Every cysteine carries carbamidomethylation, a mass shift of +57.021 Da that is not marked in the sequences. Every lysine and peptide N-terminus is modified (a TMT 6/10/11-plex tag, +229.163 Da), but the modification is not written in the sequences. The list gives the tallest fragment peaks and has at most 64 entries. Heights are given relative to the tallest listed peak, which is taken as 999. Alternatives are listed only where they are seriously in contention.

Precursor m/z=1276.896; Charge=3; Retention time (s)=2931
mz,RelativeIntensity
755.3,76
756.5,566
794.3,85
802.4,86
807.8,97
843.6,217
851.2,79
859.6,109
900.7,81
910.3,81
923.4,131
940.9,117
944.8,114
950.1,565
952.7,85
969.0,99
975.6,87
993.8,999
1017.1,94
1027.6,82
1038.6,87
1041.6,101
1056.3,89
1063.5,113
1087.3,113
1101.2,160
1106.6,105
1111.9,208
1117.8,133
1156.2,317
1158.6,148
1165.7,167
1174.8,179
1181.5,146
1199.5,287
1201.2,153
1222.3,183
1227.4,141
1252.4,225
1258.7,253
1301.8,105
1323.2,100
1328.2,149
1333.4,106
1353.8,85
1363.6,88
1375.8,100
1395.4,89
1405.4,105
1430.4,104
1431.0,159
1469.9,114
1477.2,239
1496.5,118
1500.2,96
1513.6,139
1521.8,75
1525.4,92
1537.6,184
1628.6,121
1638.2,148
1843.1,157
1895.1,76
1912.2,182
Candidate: ALS[+79.9663]EEMADTLEEGSASPTS[+79.9663]PDYSLDSPGPEK
Certainty: 30%
Next best: ALS[+79.9663]EEMADTLEEGSASPTSPDYSLDS[+79.9663]PGPEK (prob. 25%); ALS[+79.9663]EEMADTLEEGSASPTSPDY[+79.9663]SLDSPGPEK (prob. 5%); ALS[+79.9663]EEMADTLEEGSAS[+79.9663]PTSPDYSLDSPGPEK (prob. 5%); another sequence or form (prob. 35%)
Observed mass: 3827.666 Da
Fragment assignments for the leading candidate:
- y16^2, 993.8
- y5, 756.5
- y15^2, 950.1
- y6, 843.6
- b26^2, 1537.6
- y20^2, 1165.7
- y19^2, 1101.2
- y9, 1158.6
- b12, 1628.6
- y25^2, 1430.4
- b7, 1041.6
- y13^2, 851.2

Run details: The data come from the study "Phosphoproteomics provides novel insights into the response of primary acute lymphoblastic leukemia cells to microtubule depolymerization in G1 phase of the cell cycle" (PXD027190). In terms of species, the sample is from Homo sapiens. Experimental condition: strain: ALL-5 primary acute lymphoblastic leukemia cells; material: cells (G1 phase, elutriated); health: acute lymphoblastic leukemia; medium: Iscove's Modified Dulbecco's Medium with supplements; extract: phosphopeptide enriched (TiO2 and Fe-NTA). Digestion of the proteins employed trypsin. Mass spectrometer used: Orbitrap Fusion Lumos. Fragments were measured at unit resolution, so match them within 0.5 m/z.